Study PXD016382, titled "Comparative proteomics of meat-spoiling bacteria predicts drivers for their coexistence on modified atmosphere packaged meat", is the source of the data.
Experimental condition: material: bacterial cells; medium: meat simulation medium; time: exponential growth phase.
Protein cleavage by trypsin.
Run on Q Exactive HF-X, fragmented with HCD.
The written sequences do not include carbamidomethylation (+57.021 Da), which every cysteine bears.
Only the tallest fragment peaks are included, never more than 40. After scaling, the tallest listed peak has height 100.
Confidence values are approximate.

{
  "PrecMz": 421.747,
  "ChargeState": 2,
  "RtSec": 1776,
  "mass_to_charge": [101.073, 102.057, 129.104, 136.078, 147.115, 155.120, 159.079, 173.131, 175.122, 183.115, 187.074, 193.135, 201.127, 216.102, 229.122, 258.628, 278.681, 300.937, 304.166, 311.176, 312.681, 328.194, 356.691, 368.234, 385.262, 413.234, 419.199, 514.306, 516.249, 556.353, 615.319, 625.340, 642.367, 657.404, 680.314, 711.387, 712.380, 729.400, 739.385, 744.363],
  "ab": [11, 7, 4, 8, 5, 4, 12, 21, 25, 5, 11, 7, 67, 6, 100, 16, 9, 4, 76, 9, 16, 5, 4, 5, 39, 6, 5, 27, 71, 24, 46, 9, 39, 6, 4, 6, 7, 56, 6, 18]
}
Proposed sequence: LSQEPLR (confidence 0.99)
PTMs: none
Elemental formula: C36H63N11O12
Theoretical neutral mass: 841.4658 Da
Backbone bonds with an ion: 5 of 6
What each peak is: immonium Q 101.073, immonium E 102.057, a2 173.131, y1 175.122, b2-H2O 183.115, b2 201.127, int(SQ) 216.102, b3-H2O 311.176, y5-H2O(2+) 312.681, y6-NH3(2+) 356.691, y3-NH3 368.234, y3 385.262, precursor-NH3(2+) 413.234, y4 514.306, y5-NH3 625.340, y5 642.367, y6-H2O 711.387, y6-NH3 712.380, y6 729.400